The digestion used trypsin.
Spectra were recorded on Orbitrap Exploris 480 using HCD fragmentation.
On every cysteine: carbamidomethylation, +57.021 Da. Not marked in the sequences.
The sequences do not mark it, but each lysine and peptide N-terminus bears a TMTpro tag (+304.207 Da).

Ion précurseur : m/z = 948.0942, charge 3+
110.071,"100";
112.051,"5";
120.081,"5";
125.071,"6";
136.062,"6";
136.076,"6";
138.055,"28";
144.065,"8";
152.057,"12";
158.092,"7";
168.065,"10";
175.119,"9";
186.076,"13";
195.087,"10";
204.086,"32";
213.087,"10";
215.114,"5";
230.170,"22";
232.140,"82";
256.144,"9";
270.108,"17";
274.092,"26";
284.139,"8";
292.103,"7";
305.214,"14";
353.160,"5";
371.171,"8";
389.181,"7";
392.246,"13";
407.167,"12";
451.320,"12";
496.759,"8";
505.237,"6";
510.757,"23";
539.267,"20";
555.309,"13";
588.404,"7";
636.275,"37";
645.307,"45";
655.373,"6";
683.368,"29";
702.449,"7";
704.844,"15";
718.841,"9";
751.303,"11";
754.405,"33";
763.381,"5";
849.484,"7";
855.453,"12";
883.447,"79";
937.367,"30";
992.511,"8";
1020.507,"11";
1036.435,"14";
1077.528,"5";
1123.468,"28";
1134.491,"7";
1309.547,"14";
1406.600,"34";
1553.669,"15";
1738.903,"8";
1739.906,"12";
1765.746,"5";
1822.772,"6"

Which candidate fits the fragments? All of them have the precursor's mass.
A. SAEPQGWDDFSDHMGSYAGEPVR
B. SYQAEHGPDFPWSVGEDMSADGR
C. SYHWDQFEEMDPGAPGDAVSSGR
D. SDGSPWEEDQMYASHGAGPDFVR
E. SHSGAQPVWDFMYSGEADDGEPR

It is B, SYQAEHGPDFPWSVGEDMSADGR. The b and y ion matches total 2 for A, 24 for B, 4 for C, 2 for D and 2 for E.

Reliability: very strong
Explained peaks: 110.071 immonium H, 120.081 immonium F, 136.076 immonium Y, 158.092 y1-NH3, 175.119 y1, 195.087 HG internal, 213.087 PD internal, 215.114 y2-NH3, 232.140 y2, 256.144 PW-CO internal, 270.108 GPD internal, 284.139 PW internal, 305.214 tag ion, 353.160 PWS-H2O internal, 371.171 PWS internal, 392.246 b1, 407.167 HGPD internal, 505.237 y5, 510.757 b6++, 539.267 b7++, 555.309 b2, 636.275 y6, 645.307 b9++, 655.373 a3, 683.368 b3, 718.841 b10++, 751.303 y7, 754.405 b4, 855.453 a5, 883.447 b5, 937.367 y9, 992.511 a6, 1020.507 b6, 1036.435 y10, 1077.528 b7, 1123.468 y11, 1309.547 y12, 1406.600 y13, 1553.669 y14, 1765.746 y16, 1822.772 y17